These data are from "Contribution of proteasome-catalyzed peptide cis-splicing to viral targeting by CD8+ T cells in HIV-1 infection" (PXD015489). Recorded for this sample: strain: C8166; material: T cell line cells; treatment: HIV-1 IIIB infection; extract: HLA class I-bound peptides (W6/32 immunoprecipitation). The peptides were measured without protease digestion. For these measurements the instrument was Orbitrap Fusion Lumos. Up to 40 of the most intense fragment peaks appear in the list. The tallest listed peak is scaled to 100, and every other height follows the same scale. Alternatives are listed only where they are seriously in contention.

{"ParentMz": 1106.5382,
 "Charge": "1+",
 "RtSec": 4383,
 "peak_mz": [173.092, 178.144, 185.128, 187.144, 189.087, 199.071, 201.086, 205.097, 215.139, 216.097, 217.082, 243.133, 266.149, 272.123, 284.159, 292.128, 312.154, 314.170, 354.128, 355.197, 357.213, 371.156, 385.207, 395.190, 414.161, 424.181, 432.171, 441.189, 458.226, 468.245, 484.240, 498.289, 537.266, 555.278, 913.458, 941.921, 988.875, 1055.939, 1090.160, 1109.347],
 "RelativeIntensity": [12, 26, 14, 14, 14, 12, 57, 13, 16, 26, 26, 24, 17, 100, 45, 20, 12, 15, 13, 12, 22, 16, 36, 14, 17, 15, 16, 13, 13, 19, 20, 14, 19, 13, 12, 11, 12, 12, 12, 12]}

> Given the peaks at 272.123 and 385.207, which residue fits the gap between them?
The two peaks differ by 113.084; this matches leucine or isoleucine (L/I), residue mass 113.084.

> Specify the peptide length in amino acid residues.
Peptide length = 10 residues.

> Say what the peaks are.
173.092: a2, 201.086: b2, 205.097: y1, 272.123: b3, 292.128: y2, 314.170: internal EAL, 357.213: a4, 385.207: b4, 555.278: b6-18

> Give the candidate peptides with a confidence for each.
- AEALSTLESW - 98%

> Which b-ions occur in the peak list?
b2, b3 and b4.

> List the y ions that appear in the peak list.
y1 and y2.

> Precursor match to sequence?
Theory gives m/z 1106.5364; the error is then +1.6 ppm.